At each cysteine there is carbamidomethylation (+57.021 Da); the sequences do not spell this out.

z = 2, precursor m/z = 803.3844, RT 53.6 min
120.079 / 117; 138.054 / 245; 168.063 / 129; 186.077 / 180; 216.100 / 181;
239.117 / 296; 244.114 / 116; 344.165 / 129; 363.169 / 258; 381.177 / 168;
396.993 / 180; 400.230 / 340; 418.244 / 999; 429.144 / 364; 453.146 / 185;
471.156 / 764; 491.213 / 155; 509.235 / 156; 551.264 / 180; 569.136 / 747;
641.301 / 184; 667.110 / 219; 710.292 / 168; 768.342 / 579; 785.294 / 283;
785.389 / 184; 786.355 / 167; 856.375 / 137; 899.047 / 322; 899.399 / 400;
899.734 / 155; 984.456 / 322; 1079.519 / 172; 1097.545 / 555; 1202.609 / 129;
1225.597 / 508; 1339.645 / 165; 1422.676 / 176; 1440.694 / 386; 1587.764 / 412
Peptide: HTPGTFTNQLQNTF (99%)
PTMs: none
Precursor mass error: -2.5 ppm
Explained intensity: 30%
Stretches of unproven order: H1-T2, P3-F6, T7-Q9
Peak labels:
120.079,immonium F
239.117,b(2)
363.169,y(3)-H2O
381.177,y(3)
509.235,y(4)
641.301,b(6)
984.456,b(9)
1079.519,b(10)-H2O
1097.545,b(10)
1225.597,b(11)
1339.645,b(12)
1422.676,b(13)-H2O
1440.694,b(13)

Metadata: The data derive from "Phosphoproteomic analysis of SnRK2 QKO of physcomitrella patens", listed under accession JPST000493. Sample details: organism: Physcomitrella patens. Protease used: trypsin. Spectrometer: TripleTOF 5600.